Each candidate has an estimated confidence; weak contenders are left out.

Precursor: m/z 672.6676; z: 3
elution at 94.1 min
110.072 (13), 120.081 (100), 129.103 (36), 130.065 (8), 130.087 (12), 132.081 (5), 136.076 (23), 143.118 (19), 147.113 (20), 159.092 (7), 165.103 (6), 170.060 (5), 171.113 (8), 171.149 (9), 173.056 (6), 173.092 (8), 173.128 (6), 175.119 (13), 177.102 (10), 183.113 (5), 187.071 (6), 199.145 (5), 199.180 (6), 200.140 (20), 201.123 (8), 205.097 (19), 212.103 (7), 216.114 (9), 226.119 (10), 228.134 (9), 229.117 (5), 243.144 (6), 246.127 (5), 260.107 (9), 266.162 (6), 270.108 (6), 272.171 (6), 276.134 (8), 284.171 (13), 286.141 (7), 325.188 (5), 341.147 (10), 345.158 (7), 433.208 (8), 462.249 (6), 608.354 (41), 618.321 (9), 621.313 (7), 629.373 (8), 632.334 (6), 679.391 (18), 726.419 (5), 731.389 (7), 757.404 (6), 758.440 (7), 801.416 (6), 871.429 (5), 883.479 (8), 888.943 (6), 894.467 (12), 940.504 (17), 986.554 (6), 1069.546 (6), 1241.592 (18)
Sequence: FGLDATAVGDEGGFAPNIHK (confident, 99%)
Modifications: none
Calculated monoisotopic mass: 2014.9749 Da
Bonds covered: 10 of 19
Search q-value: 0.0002
Observed mass: 2014.981 Da
Residues whose order the peaks leave open: F1-G2, L3-D4, A5-V8, G9-D10, G13-F14, P16-I18
Peaks accounted for: Imm-H = 110.072; Imm-F = 120.081; y1-H2O = 129.103; y1-NH3 = 130.087; internal-GL-CO = 143.118; y1 = 147.113; internal-GL = 171.113; internal-GD = 173.056; internal-AT = 173.092; a2 = 177.102; internal-DA = 187.071; internal-NI-CO = 200.140; internal-LD-CO = 201.123; b2 = 205.097; internal-PN = 212.103; internal-NI = 228.134; internal-LD = 229.117; y2-H2O = 266.162; internal-GFA = 276.134; y2 = 284.171; internal-GLD = 286.141; internal-PNI = 325.188; b4 = 433.208; internal-PNIH = 462.249; y5 = 608.354; y6 = 679.391; y8 = 883.479; y9 = 940.504; y10 = 1069.546; y12 = 1241.592

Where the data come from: Biological source: Tenebrio molitor. Experimental condition: material: ovary; time: 1 days post-eclosion. The enzyme used for digestion was trypsin. The mass spectrometer used was Q Exactive HF, with HCD as the fragmentation method.